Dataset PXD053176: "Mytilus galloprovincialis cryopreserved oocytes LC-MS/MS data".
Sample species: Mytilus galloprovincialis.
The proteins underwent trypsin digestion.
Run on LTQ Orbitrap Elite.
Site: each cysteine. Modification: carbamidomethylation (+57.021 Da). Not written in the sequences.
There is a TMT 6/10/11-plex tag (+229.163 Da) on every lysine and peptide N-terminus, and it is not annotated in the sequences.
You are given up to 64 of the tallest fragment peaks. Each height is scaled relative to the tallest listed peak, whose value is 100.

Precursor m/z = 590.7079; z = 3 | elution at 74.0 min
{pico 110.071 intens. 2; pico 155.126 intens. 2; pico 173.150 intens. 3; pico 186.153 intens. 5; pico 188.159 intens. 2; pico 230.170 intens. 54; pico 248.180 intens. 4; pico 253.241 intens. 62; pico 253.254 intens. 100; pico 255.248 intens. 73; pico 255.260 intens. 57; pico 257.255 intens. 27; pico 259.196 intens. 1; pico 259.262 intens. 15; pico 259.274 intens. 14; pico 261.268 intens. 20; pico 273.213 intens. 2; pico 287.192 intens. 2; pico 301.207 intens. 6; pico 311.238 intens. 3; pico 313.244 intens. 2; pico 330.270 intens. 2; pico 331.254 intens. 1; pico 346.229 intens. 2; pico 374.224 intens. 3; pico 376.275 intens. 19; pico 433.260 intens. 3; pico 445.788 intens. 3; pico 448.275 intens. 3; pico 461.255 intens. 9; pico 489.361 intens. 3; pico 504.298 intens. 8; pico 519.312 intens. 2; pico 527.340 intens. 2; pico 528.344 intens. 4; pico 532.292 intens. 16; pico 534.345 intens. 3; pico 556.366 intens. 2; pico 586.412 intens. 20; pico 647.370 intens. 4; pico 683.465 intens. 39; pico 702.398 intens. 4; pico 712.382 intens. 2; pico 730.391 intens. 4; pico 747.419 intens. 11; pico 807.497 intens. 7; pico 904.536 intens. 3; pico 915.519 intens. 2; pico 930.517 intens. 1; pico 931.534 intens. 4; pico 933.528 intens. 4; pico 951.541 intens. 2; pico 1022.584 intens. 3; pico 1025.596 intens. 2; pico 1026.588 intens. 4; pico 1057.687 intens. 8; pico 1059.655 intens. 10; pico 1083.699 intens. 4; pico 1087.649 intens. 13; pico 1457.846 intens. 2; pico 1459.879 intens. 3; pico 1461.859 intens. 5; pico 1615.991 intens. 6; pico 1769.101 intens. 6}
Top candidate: GSSAPTKPPIK
Confidence: 0.99
Modified residues: only the fixed ones
Share of listed intensity explained: 30%
Bonds covered: 9 of 10
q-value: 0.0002
Precursor neutral mass: 1769.102 Da
Stretches of unproven order: P5-T6
Annotated peaks: 230.170 [cleaved tag], 683.465 [y_4], 586.412 [y_3], 376.275 [y_1], 532.292 [b_4], 1087.649 [b_7], 1059.655 [a_7], 461.255 [b_3], 504.298 [a_4], 702.398 [a_6], 730.391 [b_6], 374.224 [b_2], 433.260 [a_3], 489.361 [y_2], 287.192 [b_1], 346.229 [a_2], 712.382 [b_6-H2O], 259.196 [a_1]